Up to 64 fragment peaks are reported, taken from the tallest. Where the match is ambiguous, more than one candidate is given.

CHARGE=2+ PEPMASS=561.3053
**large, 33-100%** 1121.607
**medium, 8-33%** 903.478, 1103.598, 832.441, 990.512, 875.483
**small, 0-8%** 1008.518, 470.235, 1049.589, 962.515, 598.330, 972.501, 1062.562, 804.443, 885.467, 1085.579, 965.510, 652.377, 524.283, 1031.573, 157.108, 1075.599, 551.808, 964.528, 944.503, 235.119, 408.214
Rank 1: RPTDKPHASL (99%)
Modifications: none | Formula: C48H80N16O15 | Matched intensity: 80% | Backbone bonds with an ion: 6 of 9 | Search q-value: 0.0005 | From protein: Histone-lysine N-methyltransferase, H3 lysine-36 specific (NSD1, Q96L73) | Protein's organism: Homo sapiens | Precursor neutral mass: 1120.596 Da | Order taken from the database: P2-D4, P6-H7
What each peak is:
408.21 b7-NH3^2
470.24 b4
524.28 y5
598.33 b5
652.38 y6
804.44 a7
832.44 b7
875.48 a8
885.47 b8-H2O
903.48 b8
962.52 a9
965.51 y9
972.50 b9-H2O
990.51 b9
1121.61 p

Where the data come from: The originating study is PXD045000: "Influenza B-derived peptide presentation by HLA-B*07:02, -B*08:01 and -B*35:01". The sample was taken from Homo sapiens. Conditions of this sample: strain: C1R.B*07:02; material: B-lymphoblastoid cells; genotype: transfected with HLA-B*07:02; treatment: uninfected; extract: HLA class I peptides immunopurified with W6/32 antibody; fraction: pool 7. Take into account that no protease digestion was applied to these peptides. The mass spectrometer was Q Exactive.